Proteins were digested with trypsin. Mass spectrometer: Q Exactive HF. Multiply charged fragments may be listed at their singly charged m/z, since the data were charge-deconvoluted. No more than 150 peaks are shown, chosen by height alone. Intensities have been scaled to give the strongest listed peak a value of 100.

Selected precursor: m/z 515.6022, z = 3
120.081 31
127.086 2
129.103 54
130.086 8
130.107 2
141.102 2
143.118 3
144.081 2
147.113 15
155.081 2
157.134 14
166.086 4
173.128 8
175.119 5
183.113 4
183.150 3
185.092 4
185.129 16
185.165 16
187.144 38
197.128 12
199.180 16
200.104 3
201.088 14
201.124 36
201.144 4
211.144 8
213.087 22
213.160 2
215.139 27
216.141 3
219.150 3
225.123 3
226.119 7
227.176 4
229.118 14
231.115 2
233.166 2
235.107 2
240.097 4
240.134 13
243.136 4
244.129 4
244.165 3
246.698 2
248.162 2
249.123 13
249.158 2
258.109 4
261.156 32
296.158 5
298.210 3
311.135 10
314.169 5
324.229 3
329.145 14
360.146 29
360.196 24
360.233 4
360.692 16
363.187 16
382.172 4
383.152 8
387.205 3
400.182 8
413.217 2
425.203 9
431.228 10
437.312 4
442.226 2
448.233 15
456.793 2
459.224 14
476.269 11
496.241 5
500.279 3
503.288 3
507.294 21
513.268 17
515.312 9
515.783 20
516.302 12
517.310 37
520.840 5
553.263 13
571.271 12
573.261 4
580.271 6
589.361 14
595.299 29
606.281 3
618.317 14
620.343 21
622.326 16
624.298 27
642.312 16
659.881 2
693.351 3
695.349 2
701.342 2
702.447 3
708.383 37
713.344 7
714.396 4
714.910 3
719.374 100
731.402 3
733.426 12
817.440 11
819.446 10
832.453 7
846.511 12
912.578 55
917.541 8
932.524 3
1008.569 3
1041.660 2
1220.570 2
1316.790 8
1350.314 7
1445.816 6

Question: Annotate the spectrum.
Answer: 120.081 -> imm(F), 129.103 -> y1-18, 130.086 -> y1-17, 130.107 -> y1-18 M+1, 147.113 -> y1, 215.139 -> a2, 216.141 -> a2 M+1, 225.123 -> b2-18, 243.136 -> b2, 244.129 -> y2-17, 261.156 -> y2, 296.158 -> b3-18, 311.135 -> internal AEQ-18, 314.169 -> b3, 329.145 -> internal AEQ, 360.196 -> y6^2, 400.182 -> internal AEQA, 425.203 -> b4-18, 459.224 -> internal PDFV, 507.294 -> y4, 553.263 -> b5-18, 571.271 -> b5, 622.326 -> y5, 624.298 -> b6-18, 642.312 -> b6, 695.349 -> b7-18, 708.383 -> y13^2, 713.344 -> b7, 719.374 -> y6, 832.453 -> y7

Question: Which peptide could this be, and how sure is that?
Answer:
#1 ELAEQAALPDFVNK (confidence 99%)

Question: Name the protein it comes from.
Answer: Citrate synthase (SMACR_05990, A0A8S8ZT26), residues 140 to 153.

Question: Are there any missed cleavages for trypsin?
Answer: None.

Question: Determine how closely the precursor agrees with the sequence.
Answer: Compared with the calculated m/z (515.6034), the error amounts to -2.2 ppm.

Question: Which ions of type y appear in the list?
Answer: y1, y2, y4, y5, y6, y7 and y13.